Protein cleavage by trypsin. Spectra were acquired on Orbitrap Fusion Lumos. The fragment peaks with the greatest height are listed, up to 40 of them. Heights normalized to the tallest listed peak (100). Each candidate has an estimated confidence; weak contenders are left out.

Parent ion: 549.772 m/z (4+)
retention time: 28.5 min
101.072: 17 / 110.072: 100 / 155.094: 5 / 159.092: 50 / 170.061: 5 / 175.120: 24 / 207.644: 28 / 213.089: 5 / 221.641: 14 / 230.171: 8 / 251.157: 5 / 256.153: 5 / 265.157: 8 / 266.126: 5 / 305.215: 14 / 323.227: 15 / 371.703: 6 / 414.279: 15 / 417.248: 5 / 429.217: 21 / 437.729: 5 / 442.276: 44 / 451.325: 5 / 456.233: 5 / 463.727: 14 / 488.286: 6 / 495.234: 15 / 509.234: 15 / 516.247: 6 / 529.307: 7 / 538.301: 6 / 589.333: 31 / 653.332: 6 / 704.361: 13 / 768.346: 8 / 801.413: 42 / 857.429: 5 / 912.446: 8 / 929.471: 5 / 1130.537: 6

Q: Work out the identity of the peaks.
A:
y1 175.120
y3 417.248
y4 488.286
y5 589.333
y6 704.361
y7 801.413
y8 929.471
b1 442.276
b1++ 221.641
b3++ 371.703
b4 857.429
b4++ 429.217
b5++ 509.234
b6 1130.537
y8-NH3 912.446
y8-H2O++ 456.233
a1 414.279
int. PD 213.089
int. HQ 266.126
immonium Q 101.072
immonium H 110.072
immonium W 159.092
cleaved tag 305.215

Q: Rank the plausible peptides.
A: {"(+304.21)-HWNDC(+57.02)LHQPDTALER": "secure"}

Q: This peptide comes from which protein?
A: Double C2-like domain-containing protein alpha (Doc2a, Q7TNF0), residues 373 to 387.

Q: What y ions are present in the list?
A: y1, y3, y4, y5, y6, y7 and y8.

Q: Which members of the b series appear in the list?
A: b1, b3, b4, b5 and b6.